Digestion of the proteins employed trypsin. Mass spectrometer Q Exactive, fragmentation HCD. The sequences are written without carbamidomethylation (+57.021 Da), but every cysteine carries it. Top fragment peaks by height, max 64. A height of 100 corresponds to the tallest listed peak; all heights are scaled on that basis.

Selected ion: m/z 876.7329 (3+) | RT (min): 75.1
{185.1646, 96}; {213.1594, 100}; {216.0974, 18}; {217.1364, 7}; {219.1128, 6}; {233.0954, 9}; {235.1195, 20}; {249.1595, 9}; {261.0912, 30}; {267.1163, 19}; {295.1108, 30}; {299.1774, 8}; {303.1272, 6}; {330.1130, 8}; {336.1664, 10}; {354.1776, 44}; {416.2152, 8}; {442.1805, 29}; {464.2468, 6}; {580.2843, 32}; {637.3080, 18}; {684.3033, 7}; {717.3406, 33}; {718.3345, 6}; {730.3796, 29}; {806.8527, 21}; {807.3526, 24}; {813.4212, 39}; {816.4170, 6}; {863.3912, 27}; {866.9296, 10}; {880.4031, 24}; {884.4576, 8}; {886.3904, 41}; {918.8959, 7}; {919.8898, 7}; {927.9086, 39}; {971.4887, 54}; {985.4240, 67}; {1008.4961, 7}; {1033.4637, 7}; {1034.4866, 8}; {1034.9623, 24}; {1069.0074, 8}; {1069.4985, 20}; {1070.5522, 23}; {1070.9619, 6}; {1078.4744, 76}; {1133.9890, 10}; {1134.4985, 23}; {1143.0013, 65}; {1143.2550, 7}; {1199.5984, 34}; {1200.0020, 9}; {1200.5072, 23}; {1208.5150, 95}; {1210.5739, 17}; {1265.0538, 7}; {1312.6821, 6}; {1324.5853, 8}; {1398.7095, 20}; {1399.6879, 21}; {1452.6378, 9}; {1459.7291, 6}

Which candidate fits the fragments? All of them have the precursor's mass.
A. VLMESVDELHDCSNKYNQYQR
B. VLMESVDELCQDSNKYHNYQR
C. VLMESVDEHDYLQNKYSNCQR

B = VLMESVDELCQDSNKYHNYQR. Matched ions (b and y): 10 for A, 16 for B and 10 for C.

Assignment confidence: confident, 99%
Fragment matches: b2 = 213.1594, a2 = 185.1646, y19 2+ = 1208.5150, y17 2+ = 1078.4744, y15 2+ = 985.4240, y18 2+ = 1143.0013, y14 2+ = 927.9086, y5 = 717.3406, y4 = 580.2843, int(ME) = 261.0912, y13 2+ = 863.3912, y6 = 880.4031, y16 2+ = 1034.9623, y12 2+ isotope = 807.3526, y18-H2O 2+ isotope = 1134.4985, y19-NH3 2+ isotope = 1200.5072, y12 2+ = 806.8527, y18-H2O 2+ = 1133.9890, y11 = 1452.6378, int(ME-CO) = 233.0954, y19-NH3 2+ = 1200.0020, y10 = 1324.5853, y14-H2O 2+ = 918.8959, y20 2+ = 1265.0538, y7 = 1008.4961